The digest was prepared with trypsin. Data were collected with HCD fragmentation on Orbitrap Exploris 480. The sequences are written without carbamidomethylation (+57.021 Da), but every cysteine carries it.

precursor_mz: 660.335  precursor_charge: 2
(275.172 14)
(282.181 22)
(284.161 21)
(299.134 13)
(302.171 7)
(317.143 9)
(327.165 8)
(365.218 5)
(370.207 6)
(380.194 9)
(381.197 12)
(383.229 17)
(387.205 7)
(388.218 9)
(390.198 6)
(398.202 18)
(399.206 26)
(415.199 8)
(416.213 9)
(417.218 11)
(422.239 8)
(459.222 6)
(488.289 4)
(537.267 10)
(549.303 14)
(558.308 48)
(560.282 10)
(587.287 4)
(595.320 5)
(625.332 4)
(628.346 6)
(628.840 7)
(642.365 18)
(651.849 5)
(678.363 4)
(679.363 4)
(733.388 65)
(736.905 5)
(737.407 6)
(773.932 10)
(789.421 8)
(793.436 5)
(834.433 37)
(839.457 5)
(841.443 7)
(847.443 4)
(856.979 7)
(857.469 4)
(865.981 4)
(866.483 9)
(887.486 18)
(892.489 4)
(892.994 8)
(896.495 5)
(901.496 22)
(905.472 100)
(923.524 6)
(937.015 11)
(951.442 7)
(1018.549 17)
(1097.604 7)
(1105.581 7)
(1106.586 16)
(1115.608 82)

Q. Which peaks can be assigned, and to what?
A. 275.172 is y3, 282.181 is int(PIA), 383.229 is int(PIAT), 387.205 is a4, 390.198 is y4, 415.199 is b4, 422.239 is b5-CH4SO, 459.222 is int(PVFD), 537.267 is y5, 549.303 is y11-H2O²⁺, 558.308 is y11²⁺, 587.287 is b6, 733.388 is y7, 834.433 is y8, 905.472 is y9, 1018.549 is y10, 1097.604 is y11-H2O, 1115.608 is y11

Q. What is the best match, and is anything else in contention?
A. GM(+15.99)PIATPVFDGAK
Est. probability: 0.99

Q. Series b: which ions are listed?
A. b4 and b6.

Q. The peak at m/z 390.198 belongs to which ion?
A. m/z: 390.198 | Ion: y4 | Description: the last 4 residues (DGAK), charge 1+